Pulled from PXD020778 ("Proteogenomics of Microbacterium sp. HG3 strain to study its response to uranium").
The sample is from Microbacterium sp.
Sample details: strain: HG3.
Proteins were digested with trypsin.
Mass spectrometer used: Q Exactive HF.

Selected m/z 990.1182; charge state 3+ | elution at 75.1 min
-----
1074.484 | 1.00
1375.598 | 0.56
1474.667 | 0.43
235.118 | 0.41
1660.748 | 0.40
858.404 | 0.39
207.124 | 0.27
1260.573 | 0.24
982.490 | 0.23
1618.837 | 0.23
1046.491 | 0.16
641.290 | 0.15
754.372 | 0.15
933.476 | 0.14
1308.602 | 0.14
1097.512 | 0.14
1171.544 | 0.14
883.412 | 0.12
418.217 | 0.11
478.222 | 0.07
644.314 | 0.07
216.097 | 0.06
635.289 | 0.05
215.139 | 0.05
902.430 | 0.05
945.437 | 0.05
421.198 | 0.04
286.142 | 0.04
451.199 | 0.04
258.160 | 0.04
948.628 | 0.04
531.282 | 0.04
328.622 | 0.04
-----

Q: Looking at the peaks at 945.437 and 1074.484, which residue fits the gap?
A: They sit 129.047 apart, and that matches glutamate (E) (residue mass 129.043).

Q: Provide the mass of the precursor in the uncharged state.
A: 2967.333 Da, which is the difference m/z − 1.00728 multiplied by 3.

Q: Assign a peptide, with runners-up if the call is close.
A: RFNPEVDSEPHWVDYDVELYSTDR (high)

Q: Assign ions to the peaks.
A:
1074.484  b9
1375.598  y11
1474.667  y12
235.118  PH internal
1660.748  y13
858.404  b7
207.124  PH-CO internal
1260.573  y10
982.490  y8
1046.491  a9
641.290  y5
754.372  y6
1308.602  b11
1097.512  y9
1171.544  b10
883.412  y7
418.217  b3
478.222  y4
644.314  b5
635.289  PHWVD internal
945.437  b8
421.198  b7-NH3²⁺

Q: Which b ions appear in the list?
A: b3, b5, b7, b8, b9, b10 and b11.

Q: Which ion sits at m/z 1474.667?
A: The ion y12 accounts for m/z 1474.667: the last 12 residues (VDYDVELYSTDR), charge 1+.

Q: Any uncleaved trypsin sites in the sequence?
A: After R1; 1 in total.

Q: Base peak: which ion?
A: m/z 1074.484 represents b9, namely the first 9 residues (RFNPEVDSE), charge 1+.